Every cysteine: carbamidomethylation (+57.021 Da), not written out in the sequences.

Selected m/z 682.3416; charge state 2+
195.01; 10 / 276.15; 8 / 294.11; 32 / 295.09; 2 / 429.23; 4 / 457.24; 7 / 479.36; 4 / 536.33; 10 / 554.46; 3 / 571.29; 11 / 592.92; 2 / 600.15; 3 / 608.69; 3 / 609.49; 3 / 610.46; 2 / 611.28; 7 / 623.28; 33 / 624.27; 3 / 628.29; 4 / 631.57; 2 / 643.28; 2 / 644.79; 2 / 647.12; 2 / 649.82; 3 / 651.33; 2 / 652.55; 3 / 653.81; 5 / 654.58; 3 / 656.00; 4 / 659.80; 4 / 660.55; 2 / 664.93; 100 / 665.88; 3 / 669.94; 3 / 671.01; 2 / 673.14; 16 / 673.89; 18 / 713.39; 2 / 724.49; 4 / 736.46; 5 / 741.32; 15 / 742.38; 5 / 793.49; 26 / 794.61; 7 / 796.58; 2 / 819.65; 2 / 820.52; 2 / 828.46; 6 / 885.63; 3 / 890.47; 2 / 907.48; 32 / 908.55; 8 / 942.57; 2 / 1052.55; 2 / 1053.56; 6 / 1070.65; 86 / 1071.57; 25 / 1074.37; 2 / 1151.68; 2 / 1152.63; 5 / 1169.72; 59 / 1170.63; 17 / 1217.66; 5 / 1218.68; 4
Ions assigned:
| m/z | ion |
|---|---|
| 195.01 | b2 |
| 276.15 | b3-H2O or y2-H2O |
| 294.11 | y2 or b3 |
| 429.23 | a4 |
| 457.24 | b4 |
| 479.36 | y4 |
| 536.33 | y5 |
| 571.29 | b5 |
| 611.28 | b6-NH3 |
| 623.28 | y6 |
| 624.27 | y6 isotope |
| 628.29 | b6 |
| 653.81 | y12²⁺ |
| 673.14 | prec-H2O²⁺ |
| 713.39 | a7 |
| 724.49 | b7-NH3 |
| 736.46 | y7 |
| 741.32 | b7 |
| 742.38 | b7 isotope |
| 793.49 | y8 |
| 794.61 | y8 isotope |
| 828.46 | b8 |
| 885.63 | b9 |
| 907.48 | y9 |
| 908.55 | y9 isotope |
| 942.57 | b10 |
| 1070.65 | y10 |
| 1071.57 | y10 isotope |
| 1152.63 | y11-NH3 |
| 1169.72 | y11 |
| 1170.63 | y11 isotope |
| 1217.66 | b12 |
| 1218.68 | b12 isotope |
Top candidate: GHVYNGISGGQFK
Assignment confidence: confident
Elemental formula: C61H90N18O18; Precursor error: +0.4 ppm; Share of listed intensity explained: 71%; Backbone bonds with an ion: 11 of 12; Protein match: NERD domain-containing protein (NWMN_1679, A0A0H3K8W5); Organism: Staphylococcus aureus; Order taken from the database: Q11-F12

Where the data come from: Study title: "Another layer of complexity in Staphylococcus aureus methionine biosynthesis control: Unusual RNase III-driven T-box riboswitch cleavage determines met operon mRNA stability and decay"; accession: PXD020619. In terms of species, the sample is from Staphylococcus aureus subsp. aureus str. Newman. For digestion, trypsin was used. Fragment ions were generated by CID. Fragment m/z values are accurate only to about 0.5.